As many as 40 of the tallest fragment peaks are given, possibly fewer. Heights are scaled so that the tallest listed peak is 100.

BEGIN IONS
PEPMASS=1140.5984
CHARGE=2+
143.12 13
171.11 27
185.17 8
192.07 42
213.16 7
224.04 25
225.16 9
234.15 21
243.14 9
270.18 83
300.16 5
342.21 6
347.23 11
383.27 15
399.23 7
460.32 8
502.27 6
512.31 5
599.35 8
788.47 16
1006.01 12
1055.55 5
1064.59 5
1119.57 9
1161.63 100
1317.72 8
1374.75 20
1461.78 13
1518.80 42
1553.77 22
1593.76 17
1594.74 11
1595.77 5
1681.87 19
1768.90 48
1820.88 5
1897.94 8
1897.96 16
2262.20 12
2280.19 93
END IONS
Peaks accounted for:
234.15 → y2 +SK
347.23 → y3 +L
460.32 → y4 +I
788.47 → y7 +GRD
1161.63 → y10 +PFE
1317.72 → y12 +GV
1374.75 → y13 +G
1461.78 → y14 +S
1518.80 → y15 +G
1681.87 → y16 +Y
1768.90 → y17 +S
1897.94 → y18 +E
1006.01 → y19++ +I
1055.55 → y20++ +V
171.11 → b2 +GI
270.18 → b3 +V
383.27 → b4 +I
512.31 → b5 +E
599.35 → b6 +S
1119.57 → b12
1820.88 → b18
143.12 → a2
185.17 → int. IV-CO
213.16 → int. IV
243.14 → int. IE
342.21 → int. VIE
Likeliest peptide: GIVIESYGSGGVPFEGRDILSK - secure
PTMs: none
Elemental formula: C102H162N26O33
Theoretical neutral mass: 2279.1798 Da
Precursor error: +1.1 ppm
Share of listed intensity explained: 66%
Bonds covered: 14 of 21
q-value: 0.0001
Observed mass: 2279.182 Da
Stretches of unproven order: G1-I2, G11-V12, P13-E15, G16-D18, S21-K22

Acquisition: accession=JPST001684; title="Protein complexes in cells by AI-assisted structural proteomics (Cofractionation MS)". Origin (species): Bacillus subtilis subsp. subtilis str. 168. Sample conditions: strain: 168. Digested with trypsin. Instrument used: Q Exactive.